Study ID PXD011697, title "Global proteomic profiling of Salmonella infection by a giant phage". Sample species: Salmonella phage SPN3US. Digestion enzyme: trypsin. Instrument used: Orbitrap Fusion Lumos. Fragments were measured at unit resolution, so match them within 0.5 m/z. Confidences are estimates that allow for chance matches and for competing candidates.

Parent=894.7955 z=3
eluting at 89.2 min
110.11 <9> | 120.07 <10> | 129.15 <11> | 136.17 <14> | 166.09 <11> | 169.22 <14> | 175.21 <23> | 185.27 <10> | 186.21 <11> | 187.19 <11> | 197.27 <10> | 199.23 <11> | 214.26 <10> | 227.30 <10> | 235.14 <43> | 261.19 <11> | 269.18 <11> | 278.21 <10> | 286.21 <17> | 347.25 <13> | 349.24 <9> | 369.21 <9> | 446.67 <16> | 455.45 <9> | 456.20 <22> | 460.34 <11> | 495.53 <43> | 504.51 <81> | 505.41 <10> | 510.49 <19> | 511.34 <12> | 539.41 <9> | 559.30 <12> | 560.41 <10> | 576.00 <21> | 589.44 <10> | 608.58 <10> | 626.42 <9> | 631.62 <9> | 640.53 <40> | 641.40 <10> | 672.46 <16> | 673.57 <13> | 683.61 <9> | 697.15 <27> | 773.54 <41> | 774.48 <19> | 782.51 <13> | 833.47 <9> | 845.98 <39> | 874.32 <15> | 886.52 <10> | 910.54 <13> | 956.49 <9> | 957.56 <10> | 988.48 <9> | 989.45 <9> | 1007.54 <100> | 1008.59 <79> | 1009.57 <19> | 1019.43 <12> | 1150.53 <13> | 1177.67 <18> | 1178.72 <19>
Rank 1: ERPGVM(+15.99)FADMELIGIPHTIVIGDR (confidence 0.50); else ERPGVM(+15.99)FADMELIGIPHTIVLGDR (confidence 0.50)
Fragment ions, assuming the first:
110.11 <9> [H immonium] | 120.07 <10> [F immonium] | 129.15 <11> [n/a] | 136.17 <14> [n/a] | 166.09 <11> [n/a] | 169.22 <14> [n/a] | 175.21 <23> [y1+] | 185.27 <10> [n/a] | 186.21 <11> [n/a] | 187.19 <11> [n/a] | 197.27 <10> [n/a] | 199.23 <11> [n/a] | 214.26 <10> [n/a] | 227.30 <10> [n/a] | 235.14 <43> [n/a] | 261.19 <11> [n/a] | 269.18 <11> [b2-NH3+] | 278.21 <10> [n/a] | 286.21 <17> [b2+] | 347.25 <13> [y3+] | 349.24 <9> [n/a] | 369.21 <9> [n/a] | 446.67 <16> [n/a] | 455.45 <9> [n/a] | 456.20 <22> [n/a] | 460.34 <11> [y4+] | 495.53 <43> [n/a] | 504.51 <81> [y9++] | 505.41 <10> [n/a] | 510.49 <19> [b9++] | 511.34 <12> [n/a] | 539.41 <9> [b5+] | 559.30 <12> [y5+] | 560.41 <10> [n/a] | 576.00 <21> [b10++] | 589.44 <10> [y11++] | 608.58 <10> [n/a] | 626.42 <9> [n/a] | 631.62 <9> [n/a] | 640.53 <40> [b11++] | 641.40 <10> [n/a] | 672.46 <16> [y6+] | 673.57 <13> [n/a] | 683.61 <9> [n/a] | 697.15 <27> [b12++] | 773.54 <41> [y7+] | 774.48 <19> [y7+ 13C] | 782.51 <13> [n/a] | 833.47 <9> [b7+] | 845.98 <39> [n/a] | 874.32 <15> [n/a] | 886.52 <10> [b8-H2O+] | 910.54 <13> [y8+] | 956.49 <9> [n/a] | 957.56 <10> [n/a] | 988.48 <9> [n/a] | 989.45 <9> [n/a] | 1007.54 <100> [y9+] | 1008.59 <79> [y9+ 13C] | 1009.57 <19> [n/a] | 1019.43 <12> [b9+] | 1150.53 <13> [b10+] | 1177.67 <18> [y11+] | 1178.72 <19> [n/a]